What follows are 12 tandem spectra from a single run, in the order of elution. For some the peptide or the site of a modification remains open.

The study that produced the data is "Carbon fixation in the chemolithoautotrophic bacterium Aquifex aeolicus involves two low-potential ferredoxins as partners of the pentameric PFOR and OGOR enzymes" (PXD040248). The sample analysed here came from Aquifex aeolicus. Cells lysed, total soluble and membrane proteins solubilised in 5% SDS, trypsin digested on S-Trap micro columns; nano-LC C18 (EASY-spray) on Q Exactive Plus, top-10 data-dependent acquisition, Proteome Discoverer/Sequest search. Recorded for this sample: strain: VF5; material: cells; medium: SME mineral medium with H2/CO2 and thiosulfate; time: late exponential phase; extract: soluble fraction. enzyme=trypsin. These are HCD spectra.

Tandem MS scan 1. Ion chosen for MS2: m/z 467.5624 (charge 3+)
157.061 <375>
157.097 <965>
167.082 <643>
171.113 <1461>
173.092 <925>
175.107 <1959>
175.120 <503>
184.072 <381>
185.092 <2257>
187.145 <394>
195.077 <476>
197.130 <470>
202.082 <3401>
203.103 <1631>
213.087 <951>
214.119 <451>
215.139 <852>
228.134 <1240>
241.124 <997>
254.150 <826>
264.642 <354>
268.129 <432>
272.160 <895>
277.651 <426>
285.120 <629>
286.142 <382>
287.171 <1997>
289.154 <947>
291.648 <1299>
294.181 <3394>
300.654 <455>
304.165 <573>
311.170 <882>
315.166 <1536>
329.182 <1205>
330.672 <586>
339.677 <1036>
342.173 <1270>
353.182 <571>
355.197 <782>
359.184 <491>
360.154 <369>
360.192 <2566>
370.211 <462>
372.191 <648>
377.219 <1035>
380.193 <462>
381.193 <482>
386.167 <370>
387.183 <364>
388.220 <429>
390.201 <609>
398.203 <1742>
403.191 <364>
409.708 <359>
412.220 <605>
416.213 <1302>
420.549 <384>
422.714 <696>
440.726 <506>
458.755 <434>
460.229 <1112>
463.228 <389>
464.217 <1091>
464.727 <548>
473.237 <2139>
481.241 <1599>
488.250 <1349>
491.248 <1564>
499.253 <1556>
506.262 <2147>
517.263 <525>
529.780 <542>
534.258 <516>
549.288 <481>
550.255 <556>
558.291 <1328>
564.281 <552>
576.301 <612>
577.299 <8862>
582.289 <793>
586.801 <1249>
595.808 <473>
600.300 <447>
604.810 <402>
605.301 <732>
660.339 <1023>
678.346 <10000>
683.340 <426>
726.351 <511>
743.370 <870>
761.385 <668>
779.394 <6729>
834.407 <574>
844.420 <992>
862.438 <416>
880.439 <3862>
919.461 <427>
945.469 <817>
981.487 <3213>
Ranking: none found

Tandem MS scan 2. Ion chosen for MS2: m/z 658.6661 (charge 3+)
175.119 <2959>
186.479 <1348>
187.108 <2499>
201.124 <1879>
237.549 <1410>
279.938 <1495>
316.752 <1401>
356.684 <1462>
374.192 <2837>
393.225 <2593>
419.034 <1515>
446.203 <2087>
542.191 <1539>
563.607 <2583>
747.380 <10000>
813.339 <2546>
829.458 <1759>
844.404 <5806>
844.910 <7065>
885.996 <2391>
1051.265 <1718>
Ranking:
1. VSVPSHC(+57.02)SLMKPAADAFR picked at isotope +1	highly likely, 90%
Peak assignments:
- 175.12: y1
- 187.11: b2
- 201.12: internal SL
- 374.19: y7^2
- 393.23: y3
- 747.38: y7
- 844.40: y15^2
- 844.91: y15^2 13C

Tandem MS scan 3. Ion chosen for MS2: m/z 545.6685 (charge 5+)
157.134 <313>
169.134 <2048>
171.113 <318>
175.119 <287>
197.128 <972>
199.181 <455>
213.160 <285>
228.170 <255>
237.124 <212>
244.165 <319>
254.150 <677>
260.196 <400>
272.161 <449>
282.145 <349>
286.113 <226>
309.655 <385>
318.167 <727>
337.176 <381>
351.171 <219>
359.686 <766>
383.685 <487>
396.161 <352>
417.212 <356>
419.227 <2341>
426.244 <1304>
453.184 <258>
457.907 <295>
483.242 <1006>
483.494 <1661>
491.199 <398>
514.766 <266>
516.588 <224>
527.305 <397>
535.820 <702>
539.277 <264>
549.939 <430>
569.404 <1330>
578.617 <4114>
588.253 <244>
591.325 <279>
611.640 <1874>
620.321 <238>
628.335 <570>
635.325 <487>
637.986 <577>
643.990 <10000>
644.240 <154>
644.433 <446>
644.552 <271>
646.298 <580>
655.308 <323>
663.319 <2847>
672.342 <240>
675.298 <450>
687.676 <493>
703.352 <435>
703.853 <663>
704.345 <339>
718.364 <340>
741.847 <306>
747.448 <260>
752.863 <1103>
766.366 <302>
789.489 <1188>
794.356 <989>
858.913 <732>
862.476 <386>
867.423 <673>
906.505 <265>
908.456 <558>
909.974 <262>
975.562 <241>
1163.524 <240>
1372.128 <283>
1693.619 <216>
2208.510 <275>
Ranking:
1. GSHNGPLMPVSFEDARPSRFDGPPR picked at isotope +1	highly likely, 90%
Peak assignments:
- 169.13: internal PV-CO
- 175.12: y1
- 197.13: internal PV
- 396.16: b4
- 419.23: y11^3
- 426.24: y4
- 453.18: b5
- 514.77: y9^2
- 578.62: y15^3
- 611.64: y16^3
- 628.34: y11^2
- 635.33: a7
- 643.99: y17^3
- 646.30: b7-NH3
- 663.32: b7
- 675.30: internal PVSFED
- 687.68: y18^3
- 766.37: a8
- 794.36: b8
- 858.91: y15-NH3^2
- 867.42: y15^2

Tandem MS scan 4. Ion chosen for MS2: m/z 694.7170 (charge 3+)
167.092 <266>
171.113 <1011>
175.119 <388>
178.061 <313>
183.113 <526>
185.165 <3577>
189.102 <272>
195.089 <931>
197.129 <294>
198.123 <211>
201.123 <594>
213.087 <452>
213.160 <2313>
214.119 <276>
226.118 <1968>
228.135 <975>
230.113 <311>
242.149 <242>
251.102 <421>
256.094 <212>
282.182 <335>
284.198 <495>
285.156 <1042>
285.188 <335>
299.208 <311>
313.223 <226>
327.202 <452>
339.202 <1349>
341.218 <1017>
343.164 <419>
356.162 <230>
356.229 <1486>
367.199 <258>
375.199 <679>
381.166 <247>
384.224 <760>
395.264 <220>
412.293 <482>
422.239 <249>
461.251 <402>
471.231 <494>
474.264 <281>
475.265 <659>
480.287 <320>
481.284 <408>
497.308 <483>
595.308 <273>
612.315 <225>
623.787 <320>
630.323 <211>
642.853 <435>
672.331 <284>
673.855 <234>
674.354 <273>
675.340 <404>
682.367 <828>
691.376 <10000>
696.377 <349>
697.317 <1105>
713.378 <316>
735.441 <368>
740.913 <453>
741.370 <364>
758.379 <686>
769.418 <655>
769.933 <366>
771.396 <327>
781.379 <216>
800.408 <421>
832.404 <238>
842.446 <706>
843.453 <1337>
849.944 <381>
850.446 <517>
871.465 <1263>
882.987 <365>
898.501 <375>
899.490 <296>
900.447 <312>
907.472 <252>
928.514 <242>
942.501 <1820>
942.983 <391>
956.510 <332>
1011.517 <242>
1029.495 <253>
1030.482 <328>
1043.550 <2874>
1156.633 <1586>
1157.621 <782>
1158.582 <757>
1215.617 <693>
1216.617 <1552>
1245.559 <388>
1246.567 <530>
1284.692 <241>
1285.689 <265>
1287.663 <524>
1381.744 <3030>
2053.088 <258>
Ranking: unknown

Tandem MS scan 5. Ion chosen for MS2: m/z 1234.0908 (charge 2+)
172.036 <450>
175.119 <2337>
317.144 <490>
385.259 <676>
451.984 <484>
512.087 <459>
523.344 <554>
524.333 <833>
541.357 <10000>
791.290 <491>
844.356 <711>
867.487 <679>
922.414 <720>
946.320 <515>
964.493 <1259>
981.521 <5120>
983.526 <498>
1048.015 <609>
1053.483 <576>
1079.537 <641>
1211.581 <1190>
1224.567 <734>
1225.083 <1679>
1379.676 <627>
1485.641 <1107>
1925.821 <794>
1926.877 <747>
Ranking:
1. TNTYYNSLINWDNPNDPIRR picked at isotope +1	highly likely, 85%
Peak assignments:
- 175.12: y1
- 317.14: b3
- 523.34: y4-H2O
- 524.33: y4-NH3
- 541.36: y4
- 844.36: b7
- 867.49: y7
- 964.49: y8-NH3
- 981.52: y8
- 1053.48: b9-NH3
- 1079.54: y9-NH3
- 1224.57: p-H2O^2
- 1225.08: p-NH3^2
- 1485.64: b12
- 1925.82: b16

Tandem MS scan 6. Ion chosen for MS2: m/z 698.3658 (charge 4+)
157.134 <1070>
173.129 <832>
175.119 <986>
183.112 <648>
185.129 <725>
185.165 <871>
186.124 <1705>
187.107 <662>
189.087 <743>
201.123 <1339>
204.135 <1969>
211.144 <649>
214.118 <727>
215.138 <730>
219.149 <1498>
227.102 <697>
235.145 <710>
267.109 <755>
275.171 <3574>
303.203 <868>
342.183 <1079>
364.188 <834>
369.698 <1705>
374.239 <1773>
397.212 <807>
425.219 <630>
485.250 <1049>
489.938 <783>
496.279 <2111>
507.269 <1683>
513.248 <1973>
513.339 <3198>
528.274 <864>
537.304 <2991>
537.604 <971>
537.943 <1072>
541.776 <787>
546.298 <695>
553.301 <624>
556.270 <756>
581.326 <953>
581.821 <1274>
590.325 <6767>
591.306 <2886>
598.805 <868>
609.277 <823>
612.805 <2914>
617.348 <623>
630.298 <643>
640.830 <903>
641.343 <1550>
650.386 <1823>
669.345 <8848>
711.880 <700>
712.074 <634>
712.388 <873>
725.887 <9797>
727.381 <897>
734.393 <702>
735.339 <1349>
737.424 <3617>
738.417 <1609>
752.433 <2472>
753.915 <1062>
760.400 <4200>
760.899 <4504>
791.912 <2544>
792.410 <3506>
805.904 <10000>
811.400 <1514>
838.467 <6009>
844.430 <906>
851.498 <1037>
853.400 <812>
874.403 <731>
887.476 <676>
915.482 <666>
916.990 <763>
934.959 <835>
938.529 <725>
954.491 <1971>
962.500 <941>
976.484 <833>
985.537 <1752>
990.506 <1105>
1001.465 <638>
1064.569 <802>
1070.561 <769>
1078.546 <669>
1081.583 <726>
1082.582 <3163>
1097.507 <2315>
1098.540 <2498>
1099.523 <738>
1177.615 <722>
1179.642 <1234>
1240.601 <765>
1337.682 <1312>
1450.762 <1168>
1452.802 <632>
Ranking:
1. FVEHPESREILIC(+57.02)PPFTSLYVAGK picked at isotope +1	almost certain, 99%
Peak assignments:
- 173.13: internal SL-CO
- 183.11: internal SL-H2O
- 186.12: y2-H2O
- 187.11: y2-NH3
- 189.09: internal TS
- 201.12: internal SL
- 204.14: y2
- 219.15: a2
- 227.10: internal PE
- 267.11: internal EH
- 275.17: y3
- 342.18: internal PPF
- 364.19: internal SLY
- 374.24: y4
- 485.25: a4
- 513.25: b4
- 537.30: y5
- 537.60: b13^3
- 537.94: b13^3 13C
- 581.33: y11-H2O^2
- 590.33: y11^2
- 612.81: b10^2
- 650.39: y6
- 669.35: b11^2
- 725.89: b12^2
- 727.38: y19^3
- 737.42: y7
- 805.90: b13^2
- 838.47: y8
- 976.48: b16^2
- 985.54: y9
- 1064.57: y10-H2O
- 1082.58: y10
- 1179.64: y11
- 1337.68: b11
- 1450.76: b12

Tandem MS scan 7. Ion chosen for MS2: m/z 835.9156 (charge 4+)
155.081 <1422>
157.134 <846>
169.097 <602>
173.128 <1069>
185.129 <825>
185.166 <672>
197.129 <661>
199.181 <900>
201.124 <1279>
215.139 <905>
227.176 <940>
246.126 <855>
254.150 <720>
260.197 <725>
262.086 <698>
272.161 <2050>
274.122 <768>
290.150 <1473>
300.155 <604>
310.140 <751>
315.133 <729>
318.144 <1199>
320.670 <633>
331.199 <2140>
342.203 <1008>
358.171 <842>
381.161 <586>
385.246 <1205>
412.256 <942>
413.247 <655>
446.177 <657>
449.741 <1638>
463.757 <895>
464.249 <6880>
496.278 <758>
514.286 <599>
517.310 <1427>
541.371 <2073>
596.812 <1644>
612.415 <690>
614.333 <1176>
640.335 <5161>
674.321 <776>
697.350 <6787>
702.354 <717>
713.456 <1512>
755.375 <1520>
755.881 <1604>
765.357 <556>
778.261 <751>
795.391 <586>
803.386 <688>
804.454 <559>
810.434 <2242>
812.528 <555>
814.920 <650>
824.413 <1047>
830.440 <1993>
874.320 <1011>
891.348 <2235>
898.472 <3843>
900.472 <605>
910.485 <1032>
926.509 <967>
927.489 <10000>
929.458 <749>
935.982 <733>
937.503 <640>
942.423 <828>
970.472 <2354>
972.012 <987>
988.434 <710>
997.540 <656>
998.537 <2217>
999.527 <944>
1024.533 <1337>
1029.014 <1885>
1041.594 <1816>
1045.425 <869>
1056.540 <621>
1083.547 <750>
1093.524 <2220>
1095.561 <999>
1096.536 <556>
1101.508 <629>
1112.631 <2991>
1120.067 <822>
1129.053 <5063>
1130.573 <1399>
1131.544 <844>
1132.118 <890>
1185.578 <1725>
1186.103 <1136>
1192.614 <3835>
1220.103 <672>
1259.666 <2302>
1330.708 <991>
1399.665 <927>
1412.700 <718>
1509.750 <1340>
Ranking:
1. TVAIYSEADKNSLHVELADEAIC(+57.02)IGPPDPSK picked at isotope +1	highly likely, 90%
Peak assignments:
- 173.13: a2
- 201.12: b2
- 254.15: b3-H2O
- 272.16: b3
- 300.16: internal LAD
- 310.14: internal PPD
- 320.67: y6^2
- 331.20: y3
- 342.20: internal VEL
- 358.17: internal DKN
- 385.25: b4
- 640.34: y6
- 697.35: y7
- 810.43: y8
- 814.92: b15^2
- 935.98: b17^2
- 970.47: y9
- 1029.01: b19^2
- 1083.55: y10
- 1093.52: b20^2
- 1120.07: b21-H2O^2
- 1129.05: b21^2
- 1131.54: y21^2
- 1185.58: b22^2

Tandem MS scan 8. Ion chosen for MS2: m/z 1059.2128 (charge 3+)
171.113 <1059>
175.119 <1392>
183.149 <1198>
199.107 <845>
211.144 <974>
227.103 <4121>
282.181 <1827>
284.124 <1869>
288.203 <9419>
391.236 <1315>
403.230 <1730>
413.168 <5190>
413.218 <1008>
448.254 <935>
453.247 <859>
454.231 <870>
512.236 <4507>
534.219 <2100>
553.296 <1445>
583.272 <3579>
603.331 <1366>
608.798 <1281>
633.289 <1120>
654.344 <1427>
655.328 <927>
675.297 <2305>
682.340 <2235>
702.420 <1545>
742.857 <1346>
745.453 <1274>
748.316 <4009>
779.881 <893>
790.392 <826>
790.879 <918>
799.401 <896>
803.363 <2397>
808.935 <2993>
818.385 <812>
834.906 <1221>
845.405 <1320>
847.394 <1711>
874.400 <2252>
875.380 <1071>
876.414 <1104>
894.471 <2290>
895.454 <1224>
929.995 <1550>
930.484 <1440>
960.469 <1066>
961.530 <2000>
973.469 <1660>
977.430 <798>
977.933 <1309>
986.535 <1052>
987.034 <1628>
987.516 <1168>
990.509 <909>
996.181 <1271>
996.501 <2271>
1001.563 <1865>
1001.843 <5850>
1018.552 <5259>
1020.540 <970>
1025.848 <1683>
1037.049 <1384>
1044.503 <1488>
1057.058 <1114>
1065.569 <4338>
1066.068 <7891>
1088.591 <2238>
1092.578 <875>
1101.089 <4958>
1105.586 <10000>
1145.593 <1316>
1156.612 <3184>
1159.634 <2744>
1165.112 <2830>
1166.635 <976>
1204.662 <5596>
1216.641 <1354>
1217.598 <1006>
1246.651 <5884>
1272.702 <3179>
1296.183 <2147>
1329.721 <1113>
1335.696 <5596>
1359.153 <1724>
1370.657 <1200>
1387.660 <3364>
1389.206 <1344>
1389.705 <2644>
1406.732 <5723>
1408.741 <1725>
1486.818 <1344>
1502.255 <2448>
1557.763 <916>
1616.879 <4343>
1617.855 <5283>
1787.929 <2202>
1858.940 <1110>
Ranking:
1. VAPEGEVYQAGTLAGNPLAMVSGSETLKDLR picked at isotope +2	almost certain, 99%
Peak assignments:
- 171.11: b2
- 175.12: y1
- 183.15: internal PL-CO
- 199.11: internal PE-CO
- 211.14: internal PL
- 227.10: internal PE
- 282.18: internal PLA
- 284.12: internal PEG
- 288.20: y2
- 403.23: y3
- 413.17: internal PEGE
- 454.23: b5
- 512.24: internal PEGEV
- 553.30: y10^2
- 583.27: b6
- 654.34: a7
- 675.30: internal PEGEVY
- 682.34: b7
- 745.45: y6
- 808.94: y15^2
- 845.41: b8
- 894.47: y17^2
- 930.00: y18^2
- 961.53: y8
- 973.47: b9
- 986.54: y19^2
- 987.03: y19^2 13C
- 1001.84: y29^3
- 1018.55: y9
- 1037.05: y20^2
- 1044.50: b10
- 1057.06: y21-NH3^2
- 1065.57: y21^2
- 1066.07: y21^2 13C
- 1092.58: y22-NH3^2
- 1101.09: y22^2
- 1105.59: y10
- 1156.61: y23-NH3^2
- 1165.11: y23^2
- 1204.66: y11
- 1246.65: y24^2
- 1296.18: y25^2
- 1335.70: y12
- 1389.21: y27^2
- 1389.71: y13-NH3
- 1406.73: y13
- 1502.26: y29^2
- 1557.76: b16
- 1616.88: y15
- 1787.93: y17
- 1858.94: y18

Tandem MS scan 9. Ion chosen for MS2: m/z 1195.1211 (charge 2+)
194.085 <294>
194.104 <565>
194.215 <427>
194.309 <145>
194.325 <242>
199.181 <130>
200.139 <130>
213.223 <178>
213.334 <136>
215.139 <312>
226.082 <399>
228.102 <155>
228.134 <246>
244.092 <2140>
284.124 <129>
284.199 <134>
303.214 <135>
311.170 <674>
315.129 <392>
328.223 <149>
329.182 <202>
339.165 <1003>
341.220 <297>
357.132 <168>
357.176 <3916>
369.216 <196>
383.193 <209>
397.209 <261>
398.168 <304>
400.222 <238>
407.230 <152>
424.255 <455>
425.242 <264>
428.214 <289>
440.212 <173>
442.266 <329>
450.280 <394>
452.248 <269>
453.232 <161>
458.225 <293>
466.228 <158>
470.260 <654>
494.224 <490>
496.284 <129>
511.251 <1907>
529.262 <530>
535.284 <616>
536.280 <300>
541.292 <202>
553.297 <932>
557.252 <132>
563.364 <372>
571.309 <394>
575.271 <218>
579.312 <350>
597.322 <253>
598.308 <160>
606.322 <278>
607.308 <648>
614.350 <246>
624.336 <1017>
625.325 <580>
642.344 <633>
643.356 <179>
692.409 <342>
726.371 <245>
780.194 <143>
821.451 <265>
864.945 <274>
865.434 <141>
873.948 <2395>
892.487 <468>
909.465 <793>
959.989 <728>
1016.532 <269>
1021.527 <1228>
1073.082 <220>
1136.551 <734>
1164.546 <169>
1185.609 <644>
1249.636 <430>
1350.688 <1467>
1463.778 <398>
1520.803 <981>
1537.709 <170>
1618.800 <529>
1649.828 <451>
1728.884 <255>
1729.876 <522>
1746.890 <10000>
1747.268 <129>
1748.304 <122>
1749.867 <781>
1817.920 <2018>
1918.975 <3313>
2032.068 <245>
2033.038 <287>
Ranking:
1. ENLITAPEGITLDEAEEIFRK picked at isotope +1	almost certain, 99%
Peak assignments:
- 200.14: internal NL-CO
- 215.14: internal IT
- 226.08: b2-H2O
- 228.13: internal NL
- 244.09: b2
- 284.12: internal PEG
- 303.21: y2
- 328.22: internal LIT
- 329.18: a3
- 339.17: b3-H2O
- 341.22: internal NLI
- 357.18: b3
- 397.21: internal PEGI
- 442.27: a4
- 450.28: y3
- 452.25: b4-H2O
- 453.23: b4-NH3
- 470.26: b4
- 553.30: b5-H2O
- 563.36: y4
- 571.31: b5
- 614.35: a6
- 624.34: b6-H2O
- 625.33: y10^2
- 642.34: b6
- 692.41: y5
- 821.45: y6
- 864.95: y15-H2O^2
- 865.43: y15-NH3^2
- 873.95: y15^2
- 892.49: y7
- 909.47: y16^2
- 959.99: y17^2
- 1016.53: y18^2
- 1021.53: y8
- 1073.08: y19^2
- 1136.55: y9
- 1185.61: p-H2O^2
- 1249.64: y10
- 1350.69: y11
- 1463.78: y12
- 1520.80: y13
- 1649.83: y14
- 1728.88: y15-H2O
- 1729.88: y15-NH3
- 1746.89: y15
- 1817.92: y16
- 1918.98: y17
- 2032.07: y18

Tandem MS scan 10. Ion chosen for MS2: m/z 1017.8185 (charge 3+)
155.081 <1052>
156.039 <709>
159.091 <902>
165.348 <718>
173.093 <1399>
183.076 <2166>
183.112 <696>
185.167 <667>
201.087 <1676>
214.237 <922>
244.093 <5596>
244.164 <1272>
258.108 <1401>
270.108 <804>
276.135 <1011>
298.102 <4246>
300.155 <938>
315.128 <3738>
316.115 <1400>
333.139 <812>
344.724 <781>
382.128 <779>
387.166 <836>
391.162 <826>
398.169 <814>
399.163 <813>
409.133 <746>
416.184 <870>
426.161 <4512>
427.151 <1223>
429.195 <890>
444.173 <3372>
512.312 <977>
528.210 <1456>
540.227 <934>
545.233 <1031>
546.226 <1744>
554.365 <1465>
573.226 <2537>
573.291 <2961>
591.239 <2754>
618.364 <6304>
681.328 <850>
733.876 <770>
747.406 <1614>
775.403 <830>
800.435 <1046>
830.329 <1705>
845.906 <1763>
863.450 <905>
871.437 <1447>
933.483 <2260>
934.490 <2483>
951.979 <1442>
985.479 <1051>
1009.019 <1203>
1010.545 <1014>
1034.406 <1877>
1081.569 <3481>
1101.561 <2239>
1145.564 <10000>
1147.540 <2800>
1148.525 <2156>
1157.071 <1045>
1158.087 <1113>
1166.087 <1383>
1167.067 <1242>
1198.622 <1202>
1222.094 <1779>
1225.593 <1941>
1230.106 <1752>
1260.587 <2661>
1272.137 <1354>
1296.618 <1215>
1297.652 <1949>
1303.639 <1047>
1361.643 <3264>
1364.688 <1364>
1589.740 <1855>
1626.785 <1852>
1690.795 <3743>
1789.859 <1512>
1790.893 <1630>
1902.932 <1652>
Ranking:
1. EADQFQEGEILVTDITDPDWEPVM(+15.99)KK picked at isotope +2	almost certain, 99%
Peak assignments:
- 159.09: W immonium
- 173.09: a2
- 183.08: b2-H2O
- 201.09: b2
- 244.09: internal DQ
- 258.11: internal QE
- 276.14: internal QF
- 298.10: b3-H2O
- 300.16: internal GEI
- 315.13: internal ADQ
- 316.12: b3
- 391.16: internal DQF
- 426.16: b4-H2O
- 427.15: b4-NH3
- 429.20: internal EGEI
- 444.17: b4
- 528.21: internal PDWE
- 554.37: y5-CH4SO
- 573.23: b5-H2O
- 573.29: y9^2
- 591.24: b5
- 618.36: y5
- 681.33: y11^2
- 747.41: y6
- 830.33: b7-H2O
- 845.91: y14^2
- 933.48: y7
- 934.49: y7 13C
- 951.98: y16^2
- 1034.41: b9
- 1081.57: y9-CH4SO
- 1101.56: y19^2
- 1145.56: y9
- 1157.07: y20-H2O^2
- 1166.09: y20^2
- 1230.11: y21^2
- 1260.59: b11
- 1297.65: y11-CH4SO
- 1303.64: y22^2
- 1361.64: y11
- 1589.74: y13
- 1690.80: y14
- 1789.86: b16
- 1902.93: y16

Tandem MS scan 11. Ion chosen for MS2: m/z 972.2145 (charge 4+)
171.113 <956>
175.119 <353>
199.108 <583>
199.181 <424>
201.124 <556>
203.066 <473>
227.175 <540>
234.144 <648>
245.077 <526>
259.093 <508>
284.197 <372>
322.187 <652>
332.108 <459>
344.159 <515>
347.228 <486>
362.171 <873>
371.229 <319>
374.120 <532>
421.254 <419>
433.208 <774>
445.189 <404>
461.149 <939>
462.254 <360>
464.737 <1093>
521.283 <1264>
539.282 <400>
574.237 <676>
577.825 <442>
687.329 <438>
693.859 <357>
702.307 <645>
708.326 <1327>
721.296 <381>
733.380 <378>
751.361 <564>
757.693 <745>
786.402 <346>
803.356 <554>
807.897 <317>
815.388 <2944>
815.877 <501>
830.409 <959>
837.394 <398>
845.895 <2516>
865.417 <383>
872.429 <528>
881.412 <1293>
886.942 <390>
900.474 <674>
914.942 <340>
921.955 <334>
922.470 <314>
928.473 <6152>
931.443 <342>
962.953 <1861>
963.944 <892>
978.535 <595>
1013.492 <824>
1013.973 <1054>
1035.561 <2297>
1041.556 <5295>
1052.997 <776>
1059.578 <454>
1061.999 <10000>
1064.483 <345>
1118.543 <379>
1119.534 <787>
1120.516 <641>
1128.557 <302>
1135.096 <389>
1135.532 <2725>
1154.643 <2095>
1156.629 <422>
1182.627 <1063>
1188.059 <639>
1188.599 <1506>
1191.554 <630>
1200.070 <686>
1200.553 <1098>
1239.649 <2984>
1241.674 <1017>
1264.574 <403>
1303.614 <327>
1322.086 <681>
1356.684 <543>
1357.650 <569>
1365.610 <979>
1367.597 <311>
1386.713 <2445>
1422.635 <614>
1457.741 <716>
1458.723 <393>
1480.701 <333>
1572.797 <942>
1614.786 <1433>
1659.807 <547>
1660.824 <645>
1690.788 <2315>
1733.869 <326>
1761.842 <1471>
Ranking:
1. VDRDSEIIILSDEEFPTYAPNC(+57.02)MENVIRDDISK picked at isotope +2	almost certain, 99%
Peak assignments:
- 171.11: internal PT-CO
- 199.11: internal PT
- 199.18: internal II-CO
- 201.12: internal LS
- 203.07: internal DS
- 227.18: internal II
- 234.14: y2
- 245.08: internal DE
- 259.09: internal EE
- 332.11: internal DSE
- 344.16: internal PTY-H2O
- 347.23: y3
- 362.17: internal PTY
- 374.12: internal DEE
- 433.21: internal PTYA
- 461.15: internal SDEE
- 462.25: y4
- 464.74: b8^2
- 521.28: b9^2
- 577.83: b10^2
- 702.31: b6
- 708.33: y18^3
- 733.38: y6
- 807.90: b14^2
- 815.39: b7
- 837.39: y14-NH3^2
- 845.90: y14^2
- 872.43: b15-H2O^2
- 881.41: y15^2
- 900.47: a8
- 928.47: b8
- 962.95: y16^2
- 1041.56: b9
- 1053.00: b18-H2O^2
- 1059.58: y9
- 1062.00: b18^2
- 1135.53: y19^2
- 1154.64: b10
- 1191.55: y20-NH3^2
- 1200.07: y20^2
- 1241.67: b11
- 1264.57: y21^2
- 1322.09: y22^2
- 1356.68: b12
- 1365.61: y23^2
- 1614.79: b14
- 1690.79: y14
- 1761.84: b15

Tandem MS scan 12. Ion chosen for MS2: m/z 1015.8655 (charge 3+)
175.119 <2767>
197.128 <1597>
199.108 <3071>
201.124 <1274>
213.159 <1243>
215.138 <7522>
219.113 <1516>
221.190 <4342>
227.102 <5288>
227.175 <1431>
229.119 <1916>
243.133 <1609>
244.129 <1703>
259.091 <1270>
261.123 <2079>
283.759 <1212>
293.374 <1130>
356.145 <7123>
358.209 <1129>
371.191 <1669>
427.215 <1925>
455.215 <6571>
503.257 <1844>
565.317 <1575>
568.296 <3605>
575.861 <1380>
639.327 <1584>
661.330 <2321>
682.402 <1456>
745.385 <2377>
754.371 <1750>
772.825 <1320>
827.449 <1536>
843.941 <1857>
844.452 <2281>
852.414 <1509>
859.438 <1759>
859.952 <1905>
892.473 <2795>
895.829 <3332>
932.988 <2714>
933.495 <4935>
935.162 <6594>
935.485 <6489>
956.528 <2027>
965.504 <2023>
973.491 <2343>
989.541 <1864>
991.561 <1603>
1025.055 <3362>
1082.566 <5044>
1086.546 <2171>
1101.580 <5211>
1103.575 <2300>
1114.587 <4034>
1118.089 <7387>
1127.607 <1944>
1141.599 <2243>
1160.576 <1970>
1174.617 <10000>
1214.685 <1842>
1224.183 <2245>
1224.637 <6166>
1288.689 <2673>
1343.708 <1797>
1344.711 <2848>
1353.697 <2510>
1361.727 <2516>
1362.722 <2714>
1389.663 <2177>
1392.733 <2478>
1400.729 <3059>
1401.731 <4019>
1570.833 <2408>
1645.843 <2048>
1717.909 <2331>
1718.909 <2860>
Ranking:
1. EIPEEVLADALFFGLDAIKEVIEAQER picked at isotope +1	almost certain, 99%
Peak assignments:
- 175.12: y1
- 215.14: a2
- 243.13: b2
- 356.15: internal PEE
- 371.19: internal LADA
- 455.22: internal PEEV
- 503.26: y4
- 568.30: internal PEEVL
- 745.39: y6
- 844.45: y7
- 932.99: y16^2
- 933.50: y16^2 13C
- 973.49: y8
- 989.54: y17^2
- 1025.06: y18^2
- 1082.57: y19^2
- 1101.58: y9
- 1118.09: y20^2
- 1141.60: b21-H2O^2
- 1174.62: y21^2
- 1214.69: y10
- 1224.18: y22^2
- 1288.69: y23^2
- 1344.71: y24-NH3^2
- 1362.72: b25-NH3^2
- 1392.73: y25-H2O^2
- 1400.73: y12
- 1401.73: y25^2
- 1570.83: y14
- 1717.91: y15
- 1718.91: y15 13C